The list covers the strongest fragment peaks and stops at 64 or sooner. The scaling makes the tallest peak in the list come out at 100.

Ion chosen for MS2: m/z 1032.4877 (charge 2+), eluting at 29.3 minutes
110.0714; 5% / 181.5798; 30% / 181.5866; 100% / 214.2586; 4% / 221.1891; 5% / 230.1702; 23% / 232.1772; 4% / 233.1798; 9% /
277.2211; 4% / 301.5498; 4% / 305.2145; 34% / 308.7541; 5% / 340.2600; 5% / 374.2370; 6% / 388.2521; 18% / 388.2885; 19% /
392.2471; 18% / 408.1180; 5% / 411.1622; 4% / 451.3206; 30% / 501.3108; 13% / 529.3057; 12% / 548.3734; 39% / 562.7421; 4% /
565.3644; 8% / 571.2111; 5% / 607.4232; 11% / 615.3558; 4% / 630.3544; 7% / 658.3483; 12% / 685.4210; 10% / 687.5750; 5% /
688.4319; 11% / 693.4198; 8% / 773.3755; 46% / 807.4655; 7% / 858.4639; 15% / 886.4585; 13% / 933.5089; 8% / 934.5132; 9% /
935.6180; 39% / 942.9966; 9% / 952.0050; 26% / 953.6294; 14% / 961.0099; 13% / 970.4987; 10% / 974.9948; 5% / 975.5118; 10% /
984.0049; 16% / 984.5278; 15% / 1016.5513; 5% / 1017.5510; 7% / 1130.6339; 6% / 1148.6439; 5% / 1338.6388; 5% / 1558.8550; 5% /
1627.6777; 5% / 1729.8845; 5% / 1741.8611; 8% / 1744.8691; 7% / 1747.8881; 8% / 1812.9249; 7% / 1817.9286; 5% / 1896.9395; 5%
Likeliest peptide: [TMTpro]-SHEDIM[Oxidation]GS[Phospho]NQNK[TMTpro] (prob. 99%)
Mods: a TMTpro tag on the N-terminus, oxidation on M6, phosphorylation on S8 and a TMTpro tag on K12
Molecular formula: C69[13C]14H137N20[15N]4O32PS
Mass error: -1.5 ppm
Backbone bonds with an ion: 9 of 11
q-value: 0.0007
Observed mass: 2062.961 Da
Matched peaks: H immonium = 110.07 | intact tag = 305.21 | b1 = 392.25 | y1 = 451.32 | a2 = 501.31 | b2 = 529.31 | y2 = 565.36 | a3 = 630.35 | b3 = 658.35 | y3 = 693.42 | b4 = 773.38 | y4 = 807.47 | a5 = 858.46 | b5 = 886.46 | y6-H3PO4 = 933.51 | y6-H3PO4 iso1 = 934.51

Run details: Taxon: Plasmodium falciparum 3D7. Recorded for this sample: strain: 3D7; material: schizonts; treatment: compound 2 for 2 h then washout for 15 min; extract: phosphopeptides (SMOAC TiO2 and Fe-NTA), high pH reversed-phase fraction; tmt mix: PKG-GFP control, pkg T695A and pkg T695E lines (rapamycin treated), 3 biological x 2 technical replicates; fraction: 4. Proteins were subjected to digestion with trypsin. Acquired on Orbitrap Eclipse with HCD.